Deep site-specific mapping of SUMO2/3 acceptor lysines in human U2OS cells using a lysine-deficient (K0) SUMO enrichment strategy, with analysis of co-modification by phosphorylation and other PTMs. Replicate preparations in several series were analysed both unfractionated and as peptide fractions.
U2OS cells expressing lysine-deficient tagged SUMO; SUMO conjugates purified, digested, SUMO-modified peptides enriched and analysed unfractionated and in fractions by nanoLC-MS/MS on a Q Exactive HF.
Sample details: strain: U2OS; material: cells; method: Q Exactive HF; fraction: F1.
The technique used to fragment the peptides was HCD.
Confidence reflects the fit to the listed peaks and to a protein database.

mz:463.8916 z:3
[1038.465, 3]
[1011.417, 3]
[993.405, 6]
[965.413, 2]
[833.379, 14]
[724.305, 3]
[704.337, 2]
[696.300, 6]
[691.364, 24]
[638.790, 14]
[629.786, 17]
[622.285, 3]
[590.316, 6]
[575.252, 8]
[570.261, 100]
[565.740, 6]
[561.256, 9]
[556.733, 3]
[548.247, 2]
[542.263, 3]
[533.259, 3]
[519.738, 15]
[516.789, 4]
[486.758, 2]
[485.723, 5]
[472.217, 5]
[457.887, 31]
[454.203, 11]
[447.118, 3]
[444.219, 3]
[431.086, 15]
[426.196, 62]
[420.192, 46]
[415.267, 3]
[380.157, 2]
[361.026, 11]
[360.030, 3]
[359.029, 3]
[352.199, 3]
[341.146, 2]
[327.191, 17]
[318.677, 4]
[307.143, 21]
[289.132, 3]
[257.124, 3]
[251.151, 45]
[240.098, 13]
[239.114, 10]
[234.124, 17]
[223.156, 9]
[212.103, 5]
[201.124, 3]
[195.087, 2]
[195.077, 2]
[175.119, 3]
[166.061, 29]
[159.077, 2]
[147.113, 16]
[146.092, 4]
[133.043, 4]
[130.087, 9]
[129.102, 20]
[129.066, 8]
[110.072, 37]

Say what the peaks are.
570.261 y9++; 426.196 y10+++; 251.151 b2; 110.072 imm. H; 457.887 prec-H2O+++; 307.143 y2; 129.102 y1-H2O; 629.786 y10-H2O++; 147.113 y1; 519.738 y8++; 638.790 y10++; 239.114 internal HT; 561.256 y9-H2O++; 130.087 y1-NH3; 223.156 a2; 696.300 y5; 133.043 imm. C(cam); 352.199 b3; 1038.465 y8; 289.132 y2-H2O; 533.259 b9-H2O++; 542.263 b9++; 622.285 b10++; 444.219 internal TGER; 159.077 internal TG

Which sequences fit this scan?
IHTGERPYEC[Carbamidomethyl]K
P(correct): 0.99
Other candidates: n/a